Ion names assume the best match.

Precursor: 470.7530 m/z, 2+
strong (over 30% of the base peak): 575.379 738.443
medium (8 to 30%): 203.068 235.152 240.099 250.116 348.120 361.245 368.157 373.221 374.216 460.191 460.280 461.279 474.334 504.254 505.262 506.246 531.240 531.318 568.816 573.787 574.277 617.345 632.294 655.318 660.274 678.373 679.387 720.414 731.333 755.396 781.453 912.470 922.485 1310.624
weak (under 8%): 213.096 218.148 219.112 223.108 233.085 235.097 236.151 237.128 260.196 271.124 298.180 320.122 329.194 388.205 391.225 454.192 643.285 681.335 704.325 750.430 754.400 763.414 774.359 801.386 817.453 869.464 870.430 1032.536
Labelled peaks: 260.196 y2 +IK | 361.245 y3 +T | 474.334 y4 +L | 575.379 y5 +T | 738.443 y6 +Y | 203.068 b2 +DS | 348.120 b3-H2O
Peptide: DSYTLTIK - 99%
Monoisotopic mass: 939.4913 Da
Error: +0.1 ppm
Explained intensity: 31%
Bond coverage: 5 of 7
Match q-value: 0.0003

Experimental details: Derived from Oncorhynchus mykiss. Posterior intestinal mucosa scraped, pooled from 3 fish, lysed in urea/thiourea/CHAPS buffer, FASP digestion with trypsin/Lys-C, iRT peptides spiked; microflow C18 LC on TripleTOF 5600+, information-dependent acquisition (Top-40) for library, SWATH for quantification. Conditions of this sample: material: posterior intestinal mucosa; treatment: Yersinia ruckeri biotype 2 (A7959-11) bath exposure; time: 3 days post exposure; extract: FASP tryptic digest. The protein sample was treated with trypsin for digestion. The data come from TripleTOF 5600.